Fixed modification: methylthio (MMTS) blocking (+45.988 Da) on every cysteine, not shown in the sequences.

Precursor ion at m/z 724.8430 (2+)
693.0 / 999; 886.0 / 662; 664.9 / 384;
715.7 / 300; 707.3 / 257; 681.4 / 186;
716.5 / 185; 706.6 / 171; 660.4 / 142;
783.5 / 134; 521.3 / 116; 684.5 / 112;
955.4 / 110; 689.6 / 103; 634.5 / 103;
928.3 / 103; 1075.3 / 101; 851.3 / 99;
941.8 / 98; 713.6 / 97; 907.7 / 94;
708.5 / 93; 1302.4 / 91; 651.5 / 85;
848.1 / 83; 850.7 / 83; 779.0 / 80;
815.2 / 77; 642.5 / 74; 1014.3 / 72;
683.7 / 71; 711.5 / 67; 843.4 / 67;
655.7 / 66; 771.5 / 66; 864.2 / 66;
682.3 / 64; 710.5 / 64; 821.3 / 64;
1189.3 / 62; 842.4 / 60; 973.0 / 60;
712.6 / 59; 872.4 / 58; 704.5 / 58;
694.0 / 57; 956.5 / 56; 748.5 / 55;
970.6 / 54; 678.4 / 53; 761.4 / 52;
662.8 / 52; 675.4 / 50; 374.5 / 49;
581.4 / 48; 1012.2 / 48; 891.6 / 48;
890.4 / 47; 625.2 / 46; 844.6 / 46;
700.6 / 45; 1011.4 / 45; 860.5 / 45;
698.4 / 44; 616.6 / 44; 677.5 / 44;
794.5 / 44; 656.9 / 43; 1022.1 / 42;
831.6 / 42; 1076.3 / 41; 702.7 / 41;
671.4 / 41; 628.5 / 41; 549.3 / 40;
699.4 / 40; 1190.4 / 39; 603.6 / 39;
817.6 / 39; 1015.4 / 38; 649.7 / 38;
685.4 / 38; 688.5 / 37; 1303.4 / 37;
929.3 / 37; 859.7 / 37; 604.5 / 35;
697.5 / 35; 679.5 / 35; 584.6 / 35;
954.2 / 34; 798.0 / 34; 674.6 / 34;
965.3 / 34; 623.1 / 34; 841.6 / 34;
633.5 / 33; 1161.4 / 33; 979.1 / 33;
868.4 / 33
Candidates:
1. [Acetyl]-SSAM[Oxidation]ENHLFNLK 99%
PTMs: acetylation on the N-terminus and oxidation on M4 | Elemental formula: C62H97N17O21S | Precursor mass error: -3.5 ppm | Explained intensity: 16% | Cleavages seen: 7 of 11 | Source protein: Charged multivesicular body protein 1b (BEMITA_LOCUS83, A0AAI8UUS5) | Residues whose order the peaks leave open: S2-N6
Identified fragments:
y4: 521.3
y5: 634.5
y6: 771.5
y11 2+: 660.4
b7: 815.2
b8: 928.3
b9: 1075.3
b10: 1189.3
b11: 1302.4
y7-NH3: 868.4
precursor-H2O 2+: 715.7
b8 M+1: 929.3
b9 M+1: 1076.3
b10 M+1: 1190.4
b11 M+1: 1303.4

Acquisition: Organism: Bemisia tabaci. Sample details: material: whole adult insects; medium: cotton seedlings. Proteolytic enzyme: trypsin. The spectra were recorded on LTQ Orbitrap Velos. MS2 resolution: low (0.5 m/z tolerance).